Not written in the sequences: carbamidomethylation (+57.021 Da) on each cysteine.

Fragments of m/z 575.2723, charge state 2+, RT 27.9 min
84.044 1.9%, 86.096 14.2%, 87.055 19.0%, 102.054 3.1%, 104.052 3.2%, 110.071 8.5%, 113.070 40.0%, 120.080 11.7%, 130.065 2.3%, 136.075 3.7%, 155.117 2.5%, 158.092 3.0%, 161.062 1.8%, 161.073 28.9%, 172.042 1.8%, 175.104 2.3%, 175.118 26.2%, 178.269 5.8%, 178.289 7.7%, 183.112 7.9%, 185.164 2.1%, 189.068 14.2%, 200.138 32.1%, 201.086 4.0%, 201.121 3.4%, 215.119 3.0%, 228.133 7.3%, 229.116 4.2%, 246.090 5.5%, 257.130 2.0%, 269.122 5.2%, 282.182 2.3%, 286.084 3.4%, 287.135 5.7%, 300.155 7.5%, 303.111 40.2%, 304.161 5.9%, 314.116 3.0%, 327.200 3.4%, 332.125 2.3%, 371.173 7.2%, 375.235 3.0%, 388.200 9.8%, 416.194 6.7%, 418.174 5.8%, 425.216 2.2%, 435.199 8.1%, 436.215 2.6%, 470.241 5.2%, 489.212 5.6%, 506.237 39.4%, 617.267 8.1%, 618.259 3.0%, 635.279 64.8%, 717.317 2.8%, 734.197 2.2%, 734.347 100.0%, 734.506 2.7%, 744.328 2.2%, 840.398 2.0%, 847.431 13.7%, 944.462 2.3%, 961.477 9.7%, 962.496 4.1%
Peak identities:
175.118  y1
304.161  y2
435.199  y3
506.237  y4
635.279  y5
734.347  y6
847.431  y7
961.477  y8
189.068  b2
303.111  b3
416.194  b4
158.092  y1-NH3
287.135  y2-NH3
418.174  y3-NH3
489.212  y4-NH3
617.267  y5-H2O
618.259  y5-NH3
717.317  y6-NH3
286.084  b3-NH3
161.073  a2
388.200  a4
200.138  internal NI-CO
201.086  internal EA
201.121  internal VE-CO
228.133  internal NI
229.116  internal VE
246.090  internal MN
300.155  internal VEA
314.116  internal EAM-H2O
327.200  internal NIV
332.125  internal EAM
84.044  immonium E-H2O
86.096  immonium L/I
87.055  immonium N
102.054  immonium E
104.052  immonium M
Proposed sequence: GMNIVEAMER
Certainty: 99%
Lower-ranked matches: none
Calculated monoisotopic mass: 1148.5318 Da
Mass error: -1.5 ppm
Share of listed intensity explained: 78%
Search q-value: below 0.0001
Source protein: Peptidyl-prolyl cis-trans isomerase A (PPIA, P62937)
Species: Homo sapiens

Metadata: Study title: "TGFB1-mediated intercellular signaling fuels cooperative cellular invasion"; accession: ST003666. The analysed material came from Homo sapiens. The sample: material: conditioned medium; strain: leader subpopulation. enzyme=trypsin. The mass spectrometer used was Thermo Orbitrap Fusion Lumos Tribrid, with HCD as the fragmentation method.